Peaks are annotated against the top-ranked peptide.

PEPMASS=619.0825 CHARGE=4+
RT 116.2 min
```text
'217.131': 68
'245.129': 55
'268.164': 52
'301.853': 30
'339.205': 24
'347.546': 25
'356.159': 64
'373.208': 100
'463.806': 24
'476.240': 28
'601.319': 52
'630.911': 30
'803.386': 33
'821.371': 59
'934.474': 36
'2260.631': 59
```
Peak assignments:
* 373.208 = y3
* 821.371 = b7
* 601.319 = y5
* 268.164 = int. APV
* 934.474 = b8
* 803.386 = y7
* 339.205 = int. APVA
Putative IDs:
- KDFGPEFLITLAPVAAAMLDPEK	60%
- anything else	40%
Neutral mass: 2472.301 Da

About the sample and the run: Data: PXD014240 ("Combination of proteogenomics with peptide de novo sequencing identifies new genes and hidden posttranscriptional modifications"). Sample origin: Sordaria macrospora. Experimental condition: strain: R19027 (wild type); genotype: wild type; genome: PRJNA391581; material: mycelium; time: 7 days; medium: BMM liquid medium; method: trypsin digestion, pH 8. enzyme=trypsin.